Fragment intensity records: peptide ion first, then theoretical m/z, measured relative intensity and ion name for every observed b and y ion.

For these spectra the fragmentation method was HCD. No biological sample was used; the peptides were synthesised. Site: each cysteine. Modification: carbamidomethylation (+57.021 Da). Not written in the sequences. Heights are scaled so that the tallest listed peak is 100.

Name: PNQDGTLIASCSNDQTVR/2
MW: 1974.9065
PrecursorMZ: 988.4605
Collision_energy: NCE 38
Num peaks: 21
175.1190 23 y1
212.1030 55 b2
274.1874 5 y2
340.1616 30 b3
375.2350 6 y3
455.1885 26 b4
503.2936 62 y4
512.2100 2 b5
613.2576 6 b6
618.3206 6 y5
726.3417 7 b7
732.3635 7 y6
819.3955 15 y7
979.4261 18 y8
1066.4583 51 y9
1137.4954 100 y10
1250.5793 45 y11
1363.6635 24 y12
1464.7111 7 y13
1521.7325 17 y14
1636.7595 2 y15

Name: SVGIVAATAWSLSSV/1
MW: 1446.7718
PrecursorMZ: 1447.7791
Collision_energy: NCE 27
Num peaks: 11
357.2133 26 b4
456.2816 33 b5
492.2664 26 y5
527.3188 35 b6
598.3559 63 b7
678.3457 33 y6
699.4036 59 b8
770.4407 100 b9
956.5200 83 b10
992.5048 20 y10
1043.5520 54 b11

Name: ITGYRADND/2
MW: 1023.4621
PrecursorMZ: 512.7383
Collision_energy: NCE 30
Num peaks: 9
134.0448 6 y1
215.1390 27 b2
446.2196 3 b8++
456.1963 3 y8++
590.2529 5 y5
753.3162 5 y6
777.3890 5 b7
810.3376 100 y7
911.3854 74 y8

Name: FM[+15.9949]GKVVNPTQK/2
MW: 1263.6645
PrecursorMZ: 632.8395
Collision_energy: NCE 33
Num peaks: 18
147.1128 33 y1
275.1714 30 y2
295.1111 28 b2
352.1326 6 b3
376.2191 14 y3
473.2718 77 y4
480.2275 13 b4
485.7876 12 y9++
559.3054 29 y10++
579.2960 17 b5
587.3148 37 y5
678.3643 18 b6
686.3832 53 y6
785.4516 65 y7
792.4073 32 b7
913.5466 8 y8
970.5680 100 y9
990.5077 9 b9

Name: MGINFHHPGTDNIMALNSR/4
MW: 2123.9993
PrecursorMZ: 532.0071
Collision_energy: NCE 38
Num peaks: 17
175.1190 19 y1
189.0692 10 b2
262.1510 6 y2
302.1533 4 b3
376.1939 25 y3
416.1962 2 b4
489.2780 32 y4
496.2320 2 b9++
560.3151 100 y5
563.2646 2 b5
604.2693 19 b11++
661.2908 46 b12++
691.3556 41 y6
700.3235 7 b6
717.8328 4 b13++
837.3824 18 b7
1321.5742 4 b12

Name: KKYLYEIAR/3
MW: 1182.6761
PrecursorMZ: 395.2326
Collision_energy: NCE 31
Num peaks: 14
129.1022 14 b2++
175.1190 42 y1
180.1237 3 y3++
246.1561 62 y2
257.1972 6 b2
359.2401 99 y3
420.2605 6 b3
488.2827 100 y4
528.2979 1 y8++
651.3461 23 y5
696.4079 3 b5
764.4301 6 y6
825.4505 2 b6
927.4935 3 y7

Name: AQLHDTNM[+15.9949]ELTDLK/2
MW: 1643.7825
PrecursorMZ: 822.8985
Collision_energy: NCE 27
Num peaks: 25
147.1128 27 y1
200.1030 60 b2
260.1969 80 y2
313.1870 13 b3
375.2238 20 y3
450.2459 33 b4
476.2715 27 y4
528.7244 13 b9++
565.2729 27 b5
585.2664 7 b10++
589.3555 13 y5
666.3206 7 b6
666.8087 100 y11++
693.3037 20 b12++
723.3506 73 y12++
787.3799 7 y13++
979.4765 7 y8
1056.4415 20 b9
1080.5242 20 y9
1169.5255 13 b10
1195.5511 47 y10
1332.6100 27 y11
1385.6002 33 b12
1445.6941 7 y12
1498.6842 7 b13

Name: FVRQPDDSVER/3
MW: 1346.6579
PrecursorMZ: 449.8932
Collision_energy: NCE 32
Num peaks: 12
175.1190 48 y1
247.1441 10 b2
304.1616 36 y2
403.2299 51 y3
490.2620 69 y4
531.3038 41 b4
551.2678 100 y9++
600.8020 88 y10++
605.2889 62 y5
720.3159 28 y6
817.3687 20 y7
858.4105 13 b7

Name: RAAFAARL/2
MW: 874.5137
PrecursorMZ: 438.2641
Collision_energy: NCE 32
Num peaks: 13
132.1019 26 y1
228.1455 5 b2
259.1477 6 b5++
288.2030 6 y2
294.6663 1 b6++
299.1826 10 b3
372.7168 62 b7++
446.2510 43 b4
517.2881 100 b5
577.3456 21 y5
588.3253 88 b6
648.3828 53 y6
719.4199 76 y7